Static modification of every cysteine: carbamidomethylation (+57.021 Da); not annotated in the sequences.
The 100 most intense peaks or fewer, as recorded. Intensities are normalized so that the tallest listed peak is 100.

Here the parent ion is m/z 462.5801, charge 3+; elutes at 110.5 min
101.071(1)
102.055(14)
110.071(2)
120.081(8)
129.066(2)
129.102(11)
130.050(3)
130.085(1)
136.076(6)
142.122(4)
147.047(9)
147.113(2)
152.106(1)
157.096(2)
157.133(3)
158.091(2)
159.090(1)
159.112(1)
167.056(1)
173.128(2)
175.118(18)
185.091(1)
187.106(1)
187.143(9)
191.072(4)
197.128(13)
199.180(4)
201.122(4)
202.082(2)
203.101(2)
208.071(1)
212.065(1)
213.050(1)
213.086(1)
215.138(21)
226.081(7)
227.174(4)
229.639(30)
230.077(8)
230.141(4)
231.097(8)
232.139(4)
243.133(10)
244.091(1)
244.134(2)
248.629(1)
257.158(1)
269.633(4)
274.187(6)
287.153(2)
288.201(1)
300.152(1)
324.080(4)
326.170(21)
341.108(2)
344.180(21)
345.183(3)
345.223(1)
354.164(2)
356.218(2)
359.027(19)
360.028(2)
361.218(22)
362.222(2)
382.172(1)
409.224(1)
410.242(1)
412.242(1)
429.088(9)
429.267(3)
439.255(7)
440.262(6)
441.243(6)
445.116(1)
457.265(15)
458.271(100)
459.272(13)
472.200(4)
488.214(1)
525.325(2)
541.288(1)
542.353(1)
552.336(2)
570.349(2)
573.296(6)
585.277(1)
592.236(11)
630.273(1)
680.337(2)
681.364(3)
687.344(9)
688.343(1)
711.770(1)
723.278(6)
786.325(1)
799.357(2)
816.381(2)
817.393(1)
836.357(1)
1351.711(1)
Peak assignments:
y1 175.118
y2 274.187
y3 361.218
y4 458.271
y4++ 229.639
y5 573.296
y5++ 287.153
y6 687.344
y7 816.381
b2 215.138
b3 344.180
b4 457.265
b5 570.349
y1-NH3 158.091
y2-NH3 257.158
y4-H2O 440.262
y4-NH3 441.243
y7-NH3 799.357
b2-H2O 197.128
b3-H2O 326.170
b4-H2O 439.255
b5-H2O 552.336
a2 187.143
a4 429.267
a5 542.353
int. PS-CO 157.096
int. SV-CO 159.112
int. PS 185.091
int. SV 187.106
int. LL-CO 199.180
int. ND-CO 202.082
int. TE-CO 203.101
int. DP 213.086
int. EN-H2O 226.081
int. LL 227.174
int. ND 230.077
int. TE 231.097
int. EL 243.133
int. EN 244.091
int. ELL 356.218
int. LEND 472.200
Imm-E 102.055
y4++ iso1 230.141
b3 iso1 345.183
y3 iso1 362.222
y4 iso1 459.272
y6 iso1 688.343
Proposed peptide: LTELLENDPSVR [99%]
Formula: C59H100N16O22
Monoisotopic mass: 1384.7198 Da
Error: -1.0 ppm
Backbone bonds with an ion: 10 of 11
From protein: Proton-coupled zinc antiporter SLC30A9, mitochondrial (SLC30A9, Q6PML9)
Residues: 462-473
Measured neutral mass: 1384.718 Da
Order not shown by the fragments: L1-T2

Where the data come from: Biological source: Homo sapiens. Conditions of this sample: material: colorectal tissue, microdissected cells (FFPE); clinical group: normal mucosa. Cleaved with trypsin. Frag. method: HCD.